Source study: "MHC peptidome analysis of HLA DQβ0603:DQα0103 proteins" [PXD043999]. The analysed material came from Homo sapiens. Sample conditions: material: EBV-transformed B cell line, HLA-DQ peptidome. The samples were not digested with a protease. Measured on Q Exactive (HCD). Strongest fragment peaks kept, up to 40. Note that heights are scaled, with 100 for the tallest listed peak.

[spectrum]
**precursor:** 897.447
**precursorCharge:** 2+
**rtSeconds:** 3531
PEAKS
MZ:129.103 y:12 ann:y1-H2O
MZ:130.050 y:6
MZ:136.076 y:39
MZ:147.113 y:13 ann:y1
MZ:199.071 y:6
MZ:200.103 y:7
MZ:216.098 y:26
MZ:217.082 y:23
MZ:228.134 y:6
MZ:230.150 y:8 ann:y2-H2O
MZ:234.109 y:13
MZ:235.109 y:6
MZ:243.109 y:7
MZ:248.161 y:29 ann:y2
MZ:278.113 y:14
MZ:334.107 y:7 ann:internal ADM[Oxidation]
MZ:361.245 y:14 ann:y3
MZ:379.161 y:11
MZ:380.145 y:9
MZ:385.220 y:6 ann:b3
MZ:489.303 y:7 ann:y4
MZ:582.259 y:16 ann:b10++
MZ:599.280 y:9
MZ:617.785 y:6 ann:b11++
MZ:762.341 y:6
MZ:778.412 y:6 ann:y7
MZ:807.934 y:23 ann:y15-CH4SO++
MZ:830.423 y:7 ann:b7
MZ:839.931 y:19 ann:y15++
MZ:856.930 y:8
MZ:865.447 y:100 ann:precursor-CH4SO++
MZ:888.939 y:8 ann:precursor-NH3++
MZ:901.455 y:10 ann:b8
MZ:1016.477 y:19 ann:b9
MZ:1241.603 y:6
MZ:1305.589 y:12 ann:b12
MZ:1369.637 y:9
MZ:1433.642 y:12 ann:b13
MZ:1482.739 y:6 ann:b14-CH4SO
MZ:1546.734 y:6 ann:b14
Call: DLRSWTAADM[Oxidation]AAQITK (0.99)
Modified residues: oxidation on M10
Calculated monoisotopic mass: 1792.8778 Da
Bond coverage: 11 of 15
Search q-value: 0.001